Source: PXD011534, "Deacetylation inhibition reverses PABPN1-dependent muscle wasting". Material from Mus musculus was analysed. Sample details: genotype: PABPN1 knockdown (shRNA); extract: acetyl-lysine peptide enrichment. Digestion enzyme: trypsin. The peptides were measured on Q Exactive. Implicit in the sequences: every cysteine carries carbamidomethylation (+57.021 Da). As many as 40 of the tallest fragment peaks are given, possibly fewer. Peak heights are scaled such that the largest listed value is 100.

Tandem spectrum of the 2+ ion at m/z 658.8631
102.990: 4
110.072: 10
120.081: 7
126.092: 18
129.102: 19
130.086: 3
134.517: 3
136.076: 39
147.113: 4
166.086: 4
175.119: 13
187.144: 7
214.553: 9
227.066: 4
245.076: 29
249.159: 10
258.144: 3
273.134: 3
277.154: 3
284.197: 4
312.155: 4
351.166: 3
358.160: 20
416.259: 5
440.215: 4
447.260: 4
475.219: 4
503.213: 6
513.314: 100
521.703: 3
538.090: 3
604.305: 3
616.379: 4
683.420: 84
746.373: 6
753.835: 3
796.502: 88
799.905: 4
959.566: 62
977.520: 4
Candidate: EDLYLK(ac)PIQR - confident
Elemental formula: C60H97N15O18
Calculated mass: 1315.7136 Da
Mass error: -1.5 ppm
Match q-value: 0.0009
Protein's organism: Mus musculus
Marked peaks: y4+ 513.314, y6+ 796.502, y5+ 683.420, y7+ 959.566, Y immonium 136.076, b2+ 245.076, b3+ 358.160, K(ac)-NH3 immonium 126.092, y1+ 175.119, internal LY-CO 249.159, b4-H2O+ 503.213, y3+ 416.259, internal LK(ac) 284.197, b2-H2O+ 227.066, internal YLK(ac) 447.260, internal LY 277.154